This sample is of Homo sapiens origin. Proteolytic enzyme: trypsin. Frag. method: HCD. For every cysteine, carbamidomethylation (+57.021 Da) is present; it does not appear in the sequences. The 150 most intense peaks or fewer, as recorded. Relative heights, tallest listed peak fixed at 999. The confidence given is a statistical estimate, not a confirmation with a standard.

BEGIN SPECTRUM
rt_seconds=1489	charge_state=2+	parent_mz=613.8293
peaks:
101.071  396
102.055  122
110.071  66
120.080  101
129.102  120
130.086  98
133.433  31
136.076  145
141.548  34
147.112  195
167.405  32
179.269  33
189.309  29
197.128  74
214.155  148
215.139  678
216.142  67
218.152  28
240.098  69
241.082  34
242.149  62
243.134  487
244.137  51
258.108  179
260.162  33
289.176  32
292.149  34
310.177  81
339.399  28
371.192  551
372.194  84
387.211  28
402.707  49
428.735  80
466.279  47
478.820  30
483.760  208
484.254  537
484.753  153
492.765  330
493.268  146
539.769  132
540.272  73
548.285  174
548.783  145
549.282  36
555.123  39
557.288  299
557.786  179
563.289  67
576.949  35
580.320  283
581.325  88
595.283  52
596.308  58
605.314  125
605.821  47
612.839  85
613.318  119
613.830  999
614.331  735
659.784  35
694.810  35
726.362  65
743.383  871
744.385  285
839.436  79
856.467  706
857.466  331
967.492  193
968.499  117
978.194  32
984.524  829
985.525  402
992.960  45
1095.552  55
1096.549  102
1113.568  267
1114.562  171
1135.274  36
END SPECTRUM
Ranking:
1) LEQLYNRYK, near certain, 99%
Chemical formula: C56H87N15O16
Monoisotopic mass: 1225.6455 Da
Precursor mass error: -1.2 ppm
Matched intensity: 87%
Bonds covered: 8 of 8
Organism: Homo sapiens
Precursor neutral mass: 1225.644 Da
Order not fixed by the main ion series: none
Assignments:
precursor++	613.830
y5	743.383
y7	984.524
precursor++ iso1	614.331
y6	856.467
a2	215.139
b3	371.192
y7-NH3++	484.254
b2	243.134
y7 iso1	985.525
immonium Q	101.071
y6 iso1	857.466
y7++	492.765
y8++	557.288
y5 iso1	744.385
y4	580.320
y8	1113.568
y1	147.112
y7-NH3	967.492
internal-EQ	258.108
y8++ iso1	557.786
y8-H2O++	548.285
y7-NH3++ iso1	484.753
internal-QL-CO	214.155
y7++ iso1	493.268
immonium Y	136.076
y8-H2O++ iso1	548.783
precursor-NH3++	605.314
immonium E	102.055
y1-H2O	129.102
y7-NH3 iso1	968.499
y8-NH3	1096.549
y1-NH3	130.086
y4 iso1	581.325
b3 iso1	372.194
y2	310.177
y6++	428.735
y6-NH3	839.436
internal-EQ-H2O	240.098
a2 iso1	216.142
y4-NH3	563.289
y5-NH3	726.362
internal-QL	242.149
y8-H2O	1095.552
b2 iso1	244.137
y3	466.279
precursor-NH3++ iso1	605.821
y8-H2O++ iso2	549.282